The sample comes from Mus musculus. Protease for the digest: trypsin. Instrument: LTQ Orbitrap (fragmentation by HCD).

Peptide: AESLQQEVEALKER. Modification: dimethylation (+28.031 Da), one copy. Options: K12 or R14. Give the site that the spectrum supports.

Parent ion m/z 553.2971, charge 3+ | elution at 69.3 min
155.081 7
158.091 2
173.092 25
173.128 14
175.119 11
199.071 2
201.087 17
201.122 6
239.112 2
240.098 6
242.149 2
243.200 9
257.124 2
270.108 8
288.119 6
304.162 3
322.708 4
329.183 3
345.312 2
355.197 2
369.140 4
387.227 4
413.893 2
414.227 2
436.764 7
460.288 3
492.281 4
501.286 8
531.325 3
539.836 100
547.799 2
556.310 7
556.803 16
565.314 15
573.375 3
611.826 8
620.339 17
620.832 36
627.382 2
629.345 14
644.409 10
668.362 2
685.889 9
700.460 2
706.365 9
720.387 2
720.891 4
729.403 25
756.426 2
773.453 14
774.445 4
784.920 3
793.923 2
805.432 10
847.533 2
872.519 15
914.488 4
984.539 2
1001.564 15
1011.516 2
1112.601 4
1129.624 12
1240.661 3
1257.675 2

The modified site is K12, giving AESLQQEVEALK(me2)ER. Agreement with y_1 at 175.119 and y_2 at 304.162 is found for K12 but not for R14.

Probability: 0.90
What each peak is: 158.09 [y_1-NH3] | 173.09 [a_2] | 173.13 [internal-SL-CO] | 175.12 [y_1] | 201.09 [b_2] | 201.12 [internal-SL] | 242.15 [internal-LQ] | 257.12 [internal-QQ] | 270.11 [b_3-H2O] | 288.12 [b_3] | 304.16 [y_2] | 322.71 [y_5²⁺] | 329.18 [internal-SLQ] | 387.23 [y_6²⁺] | 436.76 [y_7²⁺] | 460.29 [y_3] | 492.28 [y_8-H2O²⁺] | 501.29 [y_8²⁺] | 556.31 [y_9-H2O²⁺] | 556.80 [y_9-NH3²⁺] | 565.31 [y_9²⁺] | 573.38 [y_4] | 620.34 [y_10-H2O²⁺] | 620.83 [y_10-NH3²⁺] | 627.38 [y_5-NH3] | 629.35 [y_10²⁺] | 644.41 [y_5] | 685.89 [y_11²⁺] | 720.89 [y_12-NH3²⁺] | 729.40 [y_12²⁺] | 756.43 [y_6-NH3] | 773.45 [y_6] | 784.92 [y_13-H2O²⁺] | 793.92 [y_13²⁺] | 872.52 [y_7] | 984.54 [y_8-NH3] | 1001.56 [y_8] | 1112.60 [y_9-NH3] | 1129.62 [y_9] | 1240.66 [y_10-NH3] | 1257.68 [y_10]